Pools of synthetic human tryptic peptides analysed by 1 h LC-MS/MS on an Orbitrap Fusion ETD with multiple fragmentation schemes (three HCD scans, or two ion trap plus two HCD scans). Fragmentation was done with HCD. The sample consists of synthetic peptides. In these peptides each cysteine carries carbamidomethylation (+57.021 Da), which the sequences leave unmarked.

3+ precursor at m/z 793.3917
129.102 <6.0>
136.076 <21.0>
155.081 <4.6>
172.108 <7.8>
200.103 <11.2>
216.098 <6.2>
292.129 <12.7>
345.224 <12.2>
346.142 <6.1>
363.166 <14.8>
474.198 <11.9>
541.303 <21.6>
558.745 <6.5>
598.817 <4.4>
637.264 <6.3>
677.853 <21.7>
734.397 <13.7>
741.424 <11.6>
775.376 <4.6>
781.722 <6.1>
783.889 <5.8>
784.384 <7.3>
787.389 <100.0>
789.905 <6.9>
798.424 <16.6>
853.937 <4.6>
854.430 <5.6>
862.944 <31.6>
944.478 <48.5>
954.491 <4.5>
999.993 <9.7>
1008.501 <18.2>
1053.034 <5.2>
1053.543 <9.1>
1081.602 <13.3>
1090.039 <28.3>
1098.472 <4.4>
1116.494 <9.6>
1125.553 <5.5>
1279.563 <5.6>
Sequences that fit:
#1 QAYQYEQISADPDKPLADGIR | very strong
Mods: none
Molecular formula: C104H160N28O36
Intensity explained: 85%
Stretches of unproven order: S9-A10, P12-K14, P15-D18, G19-R21
Marked peaks: precursor-H2O³⁺ = 787.389 | y17²⁺ = 944.478 | y16²⁺ = 862.944 | y19²⁺ = 1090.039 | y13²⁺ = 677.853 | y10²⁺ = 541.303 | immonium Y = 136.076 | y18²⁺ = 1008.501 | y15²⁺ = 798.424 | b3 = 363.166 | y14²⁺ = 734.397 | y10 = 1081.602 | internal YQ = 292.129 | y3 = 345.224 | b4-NH3 = 474.198 | y7 = 741.424 | b2 = 200.103 | y18-NH3²⁺ = 999.993 | a2 = 172.108 | y15-NH3²⁺ = 789.905 | b5-NH3 = 637.264 | b3-NH3 = 346.142 | y16-NH3²⁺ = 854.430 | b11-H2O = 1279.563 | y20²⁺ = 1125.553 | y16-H2O²⁺ = 853.937 | y11²⁺ = 598.817